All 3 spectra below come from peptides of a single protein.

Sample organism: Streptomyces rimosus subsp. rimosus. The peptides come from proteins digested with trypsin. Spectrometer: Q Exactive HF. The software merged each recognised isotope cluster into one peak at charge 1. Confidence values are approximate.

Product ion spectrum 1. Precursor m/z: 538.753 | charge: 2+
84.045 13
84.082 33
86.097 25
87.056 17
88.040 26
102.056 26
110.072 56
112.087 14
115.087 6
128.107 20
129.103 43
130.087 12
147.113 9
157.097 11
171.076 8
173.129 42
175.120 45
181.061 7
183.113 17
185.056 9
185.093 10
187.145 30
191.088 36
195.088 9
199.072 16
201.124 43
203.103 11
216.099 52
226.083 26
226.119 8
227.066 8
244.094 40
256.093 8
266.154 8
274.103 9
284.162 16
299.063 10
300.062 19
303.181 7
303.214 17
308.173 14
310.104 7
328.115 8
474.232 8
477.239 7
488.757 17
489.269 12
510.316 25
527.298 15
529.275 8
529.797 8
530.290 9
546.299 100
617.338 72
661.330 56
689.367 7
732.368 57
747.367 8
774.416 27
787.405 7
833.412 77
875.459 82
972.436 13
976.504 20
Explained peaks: Imm-E-H2O (84.045), a1 (87.056), Imm-D (88.040), Imm-E (102.056), Imm-R-NH3 (112.087), y1 (175.120), a2 (216.099), b2-H2O (226.083), b2-NH3 (227.066), b2 (244.094), y2 (303.181), b3-NH3 (328.115), y5-NH3 (529.275), y5 (546.299), y6 (617.338), y7 (732.368), y8 (833.412)
Sequence: NETDAGSVQR (prob. 99%)

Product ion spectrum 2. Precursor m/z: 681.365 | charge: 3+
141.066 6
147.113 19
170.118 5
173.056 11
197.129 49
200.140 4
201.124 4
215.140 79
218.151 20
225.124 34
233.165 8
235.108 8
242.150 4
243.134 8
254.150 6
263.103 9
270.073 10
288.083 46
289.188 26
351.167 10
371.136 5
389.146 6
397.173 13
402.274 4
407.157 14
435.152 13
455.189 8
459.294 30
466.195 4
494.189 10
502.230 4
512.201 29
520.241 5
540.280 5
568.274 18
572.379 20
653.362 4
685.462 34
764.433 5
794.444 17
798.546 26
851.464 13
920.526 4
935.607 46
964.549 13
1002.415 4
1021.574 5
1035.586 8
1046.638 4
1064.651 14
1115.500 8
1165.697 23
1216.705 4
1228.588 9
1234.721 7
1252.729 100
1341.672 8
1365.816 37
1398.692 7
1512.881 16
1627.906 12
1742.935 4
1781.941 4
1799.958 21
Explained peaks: y1 (147.113), int. GD (173.056), y2-H2O (200.140), y2-NH3 (201.124), a2 (215.140), y2 (218.151), b2-H2O (225.124), int. DF-CO (235.108), int. GIA (242.150), b2 (243.134), int. DF (263.103), int. GDD (288.083), y3 (289.188), b4-H2O (397.173), y4 (402.274), int. GDDF (435.152), int. STEH (455.189), y5 (459.294), b5-H2O (512.201), y6 (572.379), y7 (685.462), y8 (798.546), y9 (935.607), y10-H2O (1046.638), y10 (1064.651), y11 (1165.697), y12-H2O (1234.721), y12 (1252.729), y13 (1365.816), y14 (1512.881), y15 (1627.906), y16 (1742.935), y17-H2O (1781.941), y17 (1799.958)
Sequence: ELGDDFISTEHLLIGIAAK (prob. 99%)

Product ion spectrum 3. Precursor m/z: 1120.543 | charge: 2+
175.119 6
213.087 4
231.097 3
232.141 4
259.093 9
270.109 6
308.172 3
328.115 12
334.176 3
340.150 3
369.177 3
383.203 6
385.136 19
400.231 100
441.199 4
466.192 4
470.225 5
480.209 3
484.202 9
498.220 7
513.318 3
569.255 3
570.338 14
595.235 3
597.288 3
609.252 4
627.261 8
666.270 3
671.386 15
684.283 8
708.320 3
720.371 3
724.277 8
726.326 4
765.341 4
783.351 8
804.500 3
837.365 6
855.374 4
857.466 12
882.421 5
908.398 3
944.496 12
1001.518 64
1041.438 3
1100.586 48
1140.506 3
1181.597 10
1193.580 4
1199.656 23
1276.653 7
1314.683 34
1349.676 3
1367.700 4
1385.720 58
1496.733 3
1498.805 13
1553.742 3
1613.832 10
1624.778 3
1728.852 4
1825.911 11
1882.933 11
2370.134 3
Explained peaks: y1 (175.119), int. PD (213.087), a2 (231.097), y2 (232.141), b2 (259.093), int. GPD (270.109), int. PDD (328.115), b3-H2O (340.150), int. VGPD (369.177), y4-NH3 (383.203), int. GPDD (385.136), y4 (400.231), int. PDDI (441.199), y5 (513.318), y6 (570.338), b6-H2O (609.252), b6 (627.261), y7 (671.386), b7-H2O (724.277), b8-H2O (837.365), b8 (855.374), y8 (857.466), b9-H2O (908.398), y9 (944.496), y10 (1001.518), b10 (1041.438), y11 (1100.586), b11 (1140.506), y12 (1199.656), y13 (1314.683), y14-H2O (1367.700), y14 (1385.720), y15 (1498.805), y16 (1613.832), y17 (1728.852), y18 (1825.911), y19 (1882.933)
Sequence: EEVGPDDIADVVGSWTGIPAGR (prob. 99%)

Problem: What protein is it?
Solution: Chaperone protein ClpB (clpB, A0ABY3Z426).

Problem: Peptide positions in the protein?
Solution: ELGDDFISTEHLLIGIAAK (101-119), NETDAGSVQR (433-442), EEVGPDDIADVVGSWTGIPAGR (538-559).

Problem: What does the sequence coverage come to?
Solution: Coverage: 51 of 879 residues, 6%.